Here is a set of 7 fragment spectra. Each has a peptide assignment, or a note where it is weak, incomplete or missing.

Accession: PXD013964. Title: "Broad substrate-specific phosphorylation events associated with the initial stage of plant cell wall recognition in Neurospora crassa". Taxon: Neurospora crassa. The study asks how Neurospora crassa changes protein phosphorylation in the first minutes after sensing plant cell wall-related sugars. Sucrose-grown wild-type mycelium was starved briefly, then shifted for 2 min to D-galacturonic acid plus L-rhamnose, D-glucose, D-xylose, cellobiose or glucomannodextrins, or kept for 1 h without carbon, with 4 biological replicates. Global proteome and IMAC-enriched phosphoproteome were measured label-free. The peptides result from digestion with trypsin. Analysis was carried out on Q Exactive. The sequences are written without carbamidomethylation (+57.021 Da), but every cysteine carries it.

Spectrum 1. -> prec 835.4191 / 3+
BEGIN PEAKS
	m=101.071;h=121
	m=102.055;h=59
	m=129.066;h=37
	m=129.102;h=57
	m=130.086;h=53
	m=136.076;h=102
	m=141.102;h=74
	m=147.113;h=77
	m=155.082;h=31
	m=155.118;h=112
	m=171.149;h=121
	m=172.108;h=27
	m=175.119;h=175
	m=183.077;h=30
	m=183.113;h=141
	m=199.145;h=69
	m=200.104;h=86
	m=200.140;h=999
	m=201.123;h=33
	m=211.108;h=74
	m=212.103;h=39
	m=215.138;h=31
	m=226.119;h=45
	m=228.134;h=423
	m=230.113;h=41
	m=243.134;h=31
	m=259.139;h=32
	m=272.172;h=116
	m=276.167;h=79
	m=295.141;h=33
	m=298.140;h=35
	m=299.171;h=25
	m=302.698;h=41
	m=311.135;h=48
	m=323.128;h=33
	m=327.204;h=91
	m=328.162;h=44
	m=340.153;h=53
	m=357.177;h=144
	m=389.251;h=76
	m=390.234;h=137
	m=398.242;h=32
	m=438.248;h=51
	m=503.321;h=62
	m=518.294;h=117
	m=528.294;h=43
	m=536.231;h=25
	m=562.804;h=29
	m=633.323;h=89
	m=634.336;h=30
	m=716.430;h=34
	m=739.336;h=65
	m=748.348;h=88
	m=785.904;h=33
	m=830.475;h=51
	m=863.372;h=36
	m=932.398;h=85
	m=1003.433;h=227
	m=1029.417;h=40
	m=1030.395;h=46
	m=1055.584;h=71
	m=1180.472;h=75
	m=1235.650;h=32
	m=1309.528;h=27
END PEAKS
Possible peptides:
1) VVQAQATQQTVQS[+79.9663]PQNNVISGVK - 0.90
Intensity explained: 19%
Explained peaks: 101.071 imm(Q), 129.102 y1-H2O, 130.086 y1-NH3, 147.113 y1, 171.149 a2, 199.145 b2, 327.204 b3, 390.234 y4, 398.242 b4, 503.321 y5, 528.294 y10^2+, 562.804 y11-H3PO4^2+, 716.430 y7, 830.475 y8, 1055.584 y10

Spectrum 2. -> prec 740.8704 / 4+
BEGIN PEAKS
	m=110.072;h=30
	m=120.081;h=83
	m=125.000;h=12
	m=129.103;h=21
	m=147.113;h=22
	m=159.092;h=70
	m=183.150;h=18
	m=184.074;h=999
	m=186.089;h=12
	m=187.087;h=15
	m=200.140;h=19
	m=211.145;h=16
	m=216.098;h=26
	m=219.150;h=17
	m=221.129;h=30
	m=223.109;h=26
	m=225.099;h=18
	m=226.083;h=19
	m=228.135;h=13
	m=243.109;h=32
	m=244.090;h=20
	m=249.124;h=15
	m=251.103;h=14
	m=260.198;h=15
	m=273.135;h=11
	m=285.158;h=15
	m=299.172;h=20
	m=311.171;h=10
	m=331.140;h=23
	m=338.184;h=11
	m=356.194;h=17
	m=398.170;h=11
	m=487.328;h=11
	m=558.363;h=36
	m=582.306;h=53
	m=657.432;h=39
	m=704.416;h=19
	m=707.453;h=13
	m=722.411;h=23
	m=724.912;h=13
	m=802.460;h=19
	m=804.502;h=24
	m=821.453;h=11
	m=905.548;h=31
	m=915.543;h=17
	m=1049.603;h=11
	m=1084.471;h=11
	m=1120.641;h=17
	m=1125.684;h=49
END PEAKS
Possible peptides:
1) NELNHFDVDMHKFDDVVTFVANIIK - 0.90
Intensity explained: 19%
Explained peaks: 110.072 imm(H), 120.081 imm(F), 129.103 y1-H2O, 147.113 y1, 216.098 a2, 226.083 b2-H2O, 244.090 b2, 260.198 y2, 487.328 y4, 558.363 y5, 657.432 y6, 804.502 y7, 905.548 y8, 1084.471 b9

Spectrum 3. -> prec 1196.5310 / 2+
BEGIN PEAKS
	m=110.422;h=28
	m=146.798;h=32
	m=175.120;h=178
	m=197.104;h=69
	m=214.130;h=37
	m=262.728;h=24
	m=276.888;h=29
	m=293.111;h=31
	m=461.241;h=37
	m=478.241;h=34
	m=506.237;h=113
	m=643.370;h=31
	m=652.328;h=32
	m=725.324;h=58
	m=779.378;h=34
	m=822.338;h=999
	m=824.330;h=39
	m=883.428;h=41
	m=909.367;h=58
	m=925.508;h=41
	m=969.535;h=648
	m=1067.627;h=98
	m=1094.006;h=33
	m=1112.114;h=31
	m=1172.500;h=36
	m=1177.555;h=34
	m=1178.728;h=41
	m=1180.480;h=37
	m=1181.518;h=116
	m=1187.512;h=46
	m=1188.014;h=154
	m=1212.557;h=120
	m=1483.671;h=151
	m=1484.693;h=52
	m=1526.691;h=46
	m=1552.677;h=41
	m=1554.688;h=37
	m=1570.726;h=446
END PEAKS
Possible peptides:
1) GRYENSDSPSSPTMSGSSGYGLR - 0.90
Intensity explained: 63%
Explained peaks: 175.120 y1, 197.104 b2-NH3, 214.130 b2, 293.111 internal YE, 478.241 a4, 506.237 b4, 779.378 y8-NH3, 822.338 b7, 883.428 y9, 909.367 b8, 1180.480 b11, 1187.512 precursor-H2O^2+, 1188.014 precursor-NH3^2+, 1212.557 y12, 1483.671 y15, 1552.677 y16-H2O, 1570.726 y16

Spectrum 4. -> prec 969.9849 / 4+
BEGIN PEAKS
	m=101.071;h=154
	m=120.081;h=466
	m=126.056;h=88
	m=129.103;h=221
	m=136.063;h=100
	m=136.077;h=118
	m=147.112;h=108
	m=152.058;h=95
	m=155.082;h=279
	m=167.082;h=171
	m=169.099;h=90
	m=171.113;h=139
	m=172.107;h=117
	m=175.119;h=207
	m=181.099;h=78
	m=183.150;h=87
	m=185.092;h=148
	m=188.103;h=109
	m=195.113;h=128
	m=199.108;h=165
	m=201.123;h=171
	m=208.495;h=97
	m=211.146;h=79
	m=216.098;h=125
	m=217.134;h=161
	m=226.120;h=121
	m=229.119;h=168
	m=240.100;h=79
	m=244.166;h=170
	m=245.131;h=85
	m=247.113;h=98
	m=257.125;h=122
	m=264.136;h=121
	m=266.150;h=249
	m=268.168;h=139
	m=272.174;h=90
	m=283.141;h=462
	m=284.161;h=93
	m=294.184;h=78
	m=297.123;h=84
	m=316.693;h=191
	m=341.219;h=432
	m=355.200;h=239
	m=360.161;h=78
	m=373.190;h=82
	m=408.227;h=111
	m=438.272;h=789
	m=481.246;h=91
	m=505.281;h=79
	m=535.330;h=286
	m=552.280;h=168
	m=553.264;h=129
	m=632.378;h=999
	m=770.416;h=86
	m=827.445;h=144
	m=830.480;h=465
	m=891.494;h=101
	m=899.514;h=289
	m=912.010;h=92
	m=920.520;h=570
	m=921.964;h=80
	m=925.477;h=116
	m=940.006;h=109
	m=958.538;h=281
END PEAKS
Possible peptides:
1) NTPSVAPLTS[+79.9663]PFPGQPGIASPPPAGPFQQGAPTPPPPPK - 0.40
2) NTPSVAPLTSPFPGQPGIAS[+79.9663]PPPAGPFQQGAPTPPPPPK - 0.10
3) NTPSVAPLT[+79.9663]SPFPGQPGIASPPPAGPFQQGAPTPPPPPK - 0.05
Positional isomers that this scan does not fully resolve.
Explained peaks (first sequence): 101.071 imm(Q), 120.081 imm(F), 129.103 y1-H2O, 147.112 y1, 155.082 internal PG, 167.082 internal PS-H2O, 169.099 internal AP, 171.113 y3^2+, 181.099 internal TP-H2O, 183.150 internal PL-CO, 185.092 internal PS, 188.103 a2, 195.113 internal PP, 199.108 internal TP, 211.146 internal PL, 216.098 b2, 217.134 internal PF-CO, 226.120 internal QP, 244.166 y2, 245.131 internal PF, 257.125 internal QQ, 266.150 internal PPA, 268.168 y5^2+, 283.141 internal PGQ, 284.161 internal PSV, 316.693 y6^2+, 341.219 y3, 355.200 internal PSVA, 373.190 internal PFQ, 438.272 y4, 481.246 b5-H2O, 535.330 y5, 552.280 b6-H2O, 553.264 b6-NH3, 632.378 y6, 830.480 y8, 958.538 y10

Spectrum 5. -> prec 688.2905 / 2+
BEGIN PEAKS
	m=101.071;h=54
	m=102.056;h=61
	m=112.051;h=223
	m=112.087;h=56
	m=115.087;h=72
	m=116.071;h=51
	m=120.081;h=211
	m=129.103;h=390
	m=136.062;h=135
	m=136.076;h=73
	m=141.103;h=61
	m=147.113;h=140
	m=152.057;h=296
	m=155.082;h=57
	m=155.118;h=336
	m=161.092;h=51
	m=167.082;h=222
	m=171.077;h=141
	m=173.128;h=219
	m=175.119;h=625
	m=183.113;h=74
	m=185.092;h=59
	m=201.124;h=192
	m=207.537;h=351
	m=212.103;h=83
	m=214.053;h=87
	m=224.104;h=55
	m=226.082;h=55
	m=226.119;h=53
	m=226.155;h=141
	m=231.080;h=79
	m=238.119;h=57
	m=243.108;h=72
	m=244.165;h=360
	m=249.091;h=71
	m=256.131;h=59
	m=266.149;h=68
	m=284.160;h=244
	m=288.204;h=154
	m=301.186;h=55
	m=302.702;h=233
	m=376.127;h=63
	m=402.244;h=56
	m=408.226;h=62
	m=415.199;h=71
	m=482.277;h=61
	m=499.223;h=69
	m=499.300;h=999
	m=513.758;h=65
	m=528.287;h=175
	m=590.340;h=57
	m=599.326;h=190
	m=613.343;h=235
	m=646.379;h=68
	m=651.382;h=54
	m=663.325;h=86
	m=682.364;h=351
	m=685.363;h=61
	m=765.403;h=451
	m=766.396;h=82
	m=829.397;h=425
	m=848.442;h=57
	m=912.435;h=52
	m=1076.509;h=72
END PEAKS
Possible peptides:
1) LSTM[+15.9949]M[+15.9949]S[+79.9663]NPNLR - 0.99
Intensity explained: 37%
Explained peaks: 112.087 imm(R-NH3), 173.128 a2, 175.119 y1, 183.113 b2-H2O, 201.124 b2, 284.160 b3-H2O, 288.204 y2, 402.244 y3, 482.277 y4-NH3, 499.300 y4, 613.343 y5, 682.364 y6-H3PO4, 829.397 y7-H3PO4

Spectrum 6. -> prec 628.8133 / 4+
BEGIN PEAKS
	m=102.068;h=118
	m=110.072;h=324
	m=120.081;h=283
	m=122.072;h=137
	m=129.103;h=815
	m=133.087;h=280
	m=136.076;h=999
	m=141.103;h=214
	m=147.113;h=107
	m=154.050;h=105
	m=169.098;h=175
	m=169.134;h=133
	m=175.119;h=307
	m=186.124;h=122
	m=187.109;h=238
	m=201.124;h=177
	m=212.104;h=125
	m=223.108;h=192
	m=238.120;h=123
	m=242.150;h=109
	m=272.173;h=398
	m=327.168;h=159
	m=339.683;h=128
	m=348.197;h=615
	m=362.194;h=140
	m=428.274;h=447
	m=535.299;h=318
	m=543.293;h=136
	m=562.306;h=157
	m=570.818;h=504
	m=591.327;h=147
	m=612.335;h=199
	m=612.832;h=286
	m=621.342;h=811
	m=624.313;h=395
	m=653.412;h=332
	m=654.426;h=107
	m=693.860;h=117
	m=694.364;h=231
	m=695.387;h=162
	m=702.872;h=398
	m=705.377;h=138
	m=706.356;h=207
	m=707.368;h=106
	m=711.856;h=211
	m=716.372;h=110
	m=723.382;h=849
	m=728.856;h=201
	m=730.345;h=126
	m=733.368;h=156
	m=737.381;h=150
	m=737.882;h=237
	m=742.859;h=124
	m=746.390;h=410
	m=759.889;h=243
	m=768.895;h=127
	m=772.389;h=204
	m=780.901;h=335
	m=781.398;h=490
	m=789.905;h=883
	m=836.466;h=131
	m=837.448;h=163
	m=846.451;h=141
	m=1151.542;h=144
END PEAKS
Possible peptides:
1) KTNGPGS[+79.9663]VISSYTATTARPDRPR - 0.70
2) KT[+79.9663]NGPGSVISSYTATTARPDRPR - 0.30
Positional isomers that this scan does not fully resolve.
Explained peaks (first sequence): 136.076 imm(Y), 175.119 y1, 201.124 internal IS, 212.104 internal GPG, 272.173 y2, 327.168 b3-NH3, 362.194 b8-H3PO4^2+, 428.274 y3, 535.299 y9^2+, 562.306 y10-NH3^2+, 570.818 y10^2+, 612.335 y11-H2O^2+, 612.832 y11-NH3^2+, 621.342 y11^2+, 624.313 precursor-H2O^4+, 694.364 y12-NH3^2+, 702.872 y12^2+, 723.382 b8-H3PO4, 737.381 y13-H2O^2+, 737.882 y13-NH3^2+, 746.390 y13^2+, 780.901 y14-H2O^2+, 781.398 y14-NH3^2+, 789.905 y14^2+, 836.466 b9-H3PO4, 837.448 y15-H2O^2+, 846.451 y15^2+

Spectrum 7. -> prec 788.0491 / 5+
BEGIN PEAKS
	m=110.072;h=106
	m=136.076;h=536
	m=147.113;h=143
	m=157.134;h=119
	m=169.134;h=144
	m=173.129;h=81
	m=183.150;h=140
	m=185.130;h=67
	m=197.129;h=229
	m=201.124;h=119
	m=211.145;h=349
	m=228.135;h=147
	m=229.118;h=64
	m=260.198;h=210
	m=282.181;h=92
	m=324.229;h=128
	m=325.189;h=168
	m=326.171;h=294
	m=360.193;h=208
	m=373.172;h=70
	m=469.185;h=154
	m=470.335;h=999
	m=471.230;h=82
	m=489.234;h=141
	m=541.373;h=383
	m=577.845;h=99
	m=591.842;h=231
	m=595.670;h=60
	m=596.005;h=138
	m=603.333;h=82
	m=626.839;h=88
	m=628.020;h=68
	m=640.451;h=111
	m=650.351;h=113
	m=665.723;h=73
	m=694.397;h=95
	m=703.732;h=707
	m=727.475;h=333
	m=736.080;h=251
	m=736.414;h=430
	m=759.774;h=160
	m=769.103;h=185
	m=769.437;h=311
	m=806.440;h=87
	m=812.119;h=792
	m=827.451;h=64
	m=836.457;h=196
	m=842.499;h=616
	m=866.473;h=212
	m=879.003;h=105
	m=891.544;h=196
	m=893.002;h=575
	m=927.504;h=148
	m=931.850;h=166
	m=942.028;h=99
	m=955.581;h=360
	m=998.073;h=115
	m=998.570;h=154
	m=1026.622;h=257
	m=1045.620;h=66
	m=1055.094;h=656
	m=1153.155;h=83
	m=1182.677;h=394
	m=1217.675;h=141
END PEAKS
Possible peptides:
1) LNPSRPLIPGHPPASHLPLNPVEYLTVAIDSVAPLIK - 0.99
Intensity explained: 87%
Explained peaks: 110.072 imm(H), 136.076 imm(Y), 147.113 y1, 157.134 internal AI-CO, 169.134 internal PV-CO, 173.129 internal TV-CO, 183.150 internal PL-CO, 185.130 internal AI, 197.129 internal PV, 201.124 internal TV, 211.145 internal PL, 228.135 b2, 229.118 internal VE, 260.198 y2, 282.181 internal APL, 324.229 internal PLI, 325.189 b3, 326.171 internal PVE, 373.172 internal DSVA, 470.335 y4, 489.234 internal PVEY, 541.373 y5, 591.842 b11^2+, 595.670 b17^3+, 628.020 b18^3+, 650.351 internal PLNPVE, 665.723 b19^3+, 703.732 b20^3+, 727.475 y7, 736.080 b21^3+, 736.414 b21^3+ 13C, 769.103 b22^3+, 769.437 b22^3+ 13C, 812.119 b23^3+, 827.451 b16-H2O^2+, 836.457 b16^2+, 842.499 y8, 866.473 b24^3+, 891.544 b8, 893.002 b17^2+, 955.581 y9, 998.073 b19^2+, 998.570 b19^2+ 13C, 1026.622 y10, 1045.620 b10, 1055.094 b20^2+, 1153.155 b22^2+, 1182.677 b11, 1217.675 b23^2+